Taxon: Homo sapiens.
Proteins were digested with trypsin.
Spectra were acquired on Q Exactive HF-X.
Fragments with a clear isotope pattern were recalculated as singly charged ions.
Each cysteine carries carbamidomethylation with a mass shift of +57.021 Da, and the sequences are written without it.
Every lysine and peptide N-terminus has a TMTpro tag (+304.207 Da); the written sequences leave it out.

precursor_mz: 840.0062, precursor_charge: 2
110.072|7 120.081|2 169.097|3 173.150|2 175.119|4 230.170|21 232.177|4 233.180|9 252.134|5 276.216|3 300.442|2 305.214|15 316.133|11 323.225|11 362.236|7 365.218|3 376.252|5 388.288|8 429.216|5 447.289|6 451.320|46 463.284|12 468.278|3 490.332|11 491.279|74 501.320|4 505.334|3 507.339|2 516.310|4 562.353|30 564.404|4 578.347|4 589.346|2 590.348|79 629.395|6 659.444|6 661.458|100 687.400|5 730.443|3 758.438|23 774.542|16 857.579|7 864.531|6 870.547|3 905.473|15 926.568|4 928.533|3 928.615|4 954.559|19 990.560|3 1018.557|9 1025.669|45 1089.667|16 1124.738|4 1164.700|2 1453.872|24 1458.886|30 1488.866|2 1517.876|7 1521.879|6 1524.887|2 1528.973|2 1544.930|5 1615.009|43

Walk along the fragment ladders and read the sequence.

The precursor sits at m/z 840.0062 with charge 2+, so the neutral mass is 1677.998 Da.

Reading from the C-terminal end, the y series starts at water plus a proton (19.018):
y1 451.320: +432.302 = K(+304.21)
y2 564.404: +113.084 = L/I
y3 661.458: +97.054 = P
y4 774.542: +113.084 = L/I
y? 1089.667: +315.125 = perhaps E + W (order unknown)
From the final y ion to the whole peptide (MH+): 589.34 = perhaps E + R, or V + W, after taking off the terminal +304.21 (order unknown)

b series, read from the N-terminus, beginning at a proton (1.007):
b1 362.236: +361.229 = G with the terminal +304.21
b2 491.279: +129.043 = E
b3 590.348: +99.069 = V
b4 687.400: +97.052 = P
b5 758.438: +71.038 = A
b6 905.473: +147.035 = M(+15.99)
b7 1018.557: +113.084 = L/I
MH+ less water exceeds the last b ion by 642.44, corresponding to unidentified residues

Match = GEVPAM[Oxidation]LPLK, mass (calc.) = 1677.998 Da. Telling L from I takes more than these masses.

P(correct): 0.99
Explained peaks: [(169.097, "internal PA"), (305.214, "whole tag"), (316.133, "internal PAM[Oxidation]"), (362.236, "b1"), (429.216, "internal PAM[Oxidation]L"), (451.320, "y1"), (463.284, "a2"), (491.279, "b2"), (562.353, "a3"), (564.404, "y2"), (590.348, "b3"), (661.458, "y3"), (687.400, "b4"), (730.443, "a5"), (758.438, "b5"), (774.542, "y4"), (857.579, "y5-CH4SO"), (905.473, "b6"), (928.615, "y6-CH4SO"), (954.559, "b7-CH4SO"), (990.560, "a7"), (1018.557, "b7"), (1025.669, "y7-CH4SO"), (1089.667, "y7"), (1124.738, "y8-CH4SO"), (1164.700, "b9-CH4SO")]